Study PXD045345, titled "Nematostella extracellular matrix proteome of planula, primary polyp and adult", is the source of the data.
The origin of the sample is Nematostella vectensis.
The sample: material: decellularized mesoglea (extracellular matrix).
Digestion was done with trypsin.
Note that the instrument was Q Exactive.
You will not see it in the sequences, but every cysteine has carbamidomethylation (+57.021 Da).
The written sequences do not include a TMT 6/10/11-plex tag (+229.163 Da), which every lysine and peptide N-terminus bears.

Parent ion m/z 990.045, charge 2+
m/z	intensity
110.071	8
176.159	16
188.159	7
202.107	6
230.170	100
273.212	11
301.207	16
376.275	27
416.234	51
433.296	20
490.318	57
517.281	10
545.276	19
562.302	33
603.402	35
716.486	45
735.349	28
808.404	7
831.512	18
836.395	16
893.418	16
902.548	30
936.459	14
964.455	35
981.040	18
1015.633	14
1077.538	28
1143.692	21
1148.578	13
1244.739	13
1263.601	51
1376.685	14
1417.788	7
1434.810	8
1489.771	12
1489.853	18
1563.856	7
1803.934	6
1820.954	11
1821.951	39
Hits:
1. ADEW(+3.99)TGAIADILGGK, probability 90%
Modified residues: oxidation to kynurenine on W4
Theoretical neutral mass: 1978.0777 Da
Matched intensity: 84%
Bond coverage: 14 of 14
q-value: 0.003
Precursor neutral mass: 1978.075 Da
Residues the ladder does not order: none
Explained peaks: 230.170 = tag ion, 490.318 = y3+, 1263.601 = b10+, 416.234 = b2+, 716.486 = y5+, 964.455 = b7+, 603.402 = y4+, 902.548 = y7+, 1077.538 = b8+, 735.349 = b4+, 376.275 = y1+, 1143.692 = y10+, 433.296 = y2+, 545.276 = b3+, 831.512 = y6+, 981.040 = precursor-H2O++, 893.418 = b6+, 301.207 = b1+, 836.395 = b5+, 936.459 = a7+, 1015.633 = y8+, 1376.685 = b11+, 1244.739 = y11+, 1148.578 = b9+, 1489.771 = b12+, 273.212 = a1+, 517.281 = a3+, 1434.810 = y12+, 808.404 = a5+, 1417.788 = y12-NH3+, 1563.856 = y13+